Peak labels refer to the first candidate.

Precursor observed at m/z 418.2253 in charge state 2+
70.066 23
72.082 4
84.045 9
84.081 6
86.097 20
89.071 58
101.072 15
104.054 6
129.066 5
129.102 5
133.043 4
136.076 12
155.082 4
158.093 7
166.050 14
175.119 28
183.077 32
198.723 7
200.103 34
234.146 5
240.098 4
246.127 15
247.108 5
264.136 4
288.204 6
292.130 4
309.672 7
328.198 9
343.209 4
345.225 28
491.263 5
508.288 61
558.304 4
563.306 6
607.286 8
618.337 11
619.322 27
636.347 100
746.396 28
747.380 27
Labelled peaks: 636.347 = y(5)+; 508.288 = y(4)+; 200.103 = b(2)+; 183.077 = b(2)-NH3+; 345.225 = y(3)+; 175.119 = y(1)+; 747.380 = y(6)-NH3+; 619.322 = y(5)-NH3+; 86.097 = imm. L/I; 101.072 = imm. Q; 136.076 = imm. Y; 84.045 = imm. Q-NH3; 328.198 = y(3)-NH3+; 158.093 = y(1)-NH3+; 288.204 = y(2)+; 491.263 = y(4)-NH3+; 292.130 = QY internal; 264.136 = QY-CO internal
Possible sequences:
1. AQQYGLR (high, 99%)
Mods: none; Monoisotopic mass: 834.4348 Da; Explained intensity: 65%; Bonds covered: 5 of 6; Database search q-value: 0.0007; Neutral mass: 834.436 Da

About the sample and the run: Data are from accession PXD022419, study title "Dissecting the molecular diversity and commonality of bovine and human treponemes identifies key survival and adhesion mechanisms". The sample: organism: Treponema phagedenis; material: cell pellet. The sample was digested using trypsin. The instrument in this experiment was Q Exactive.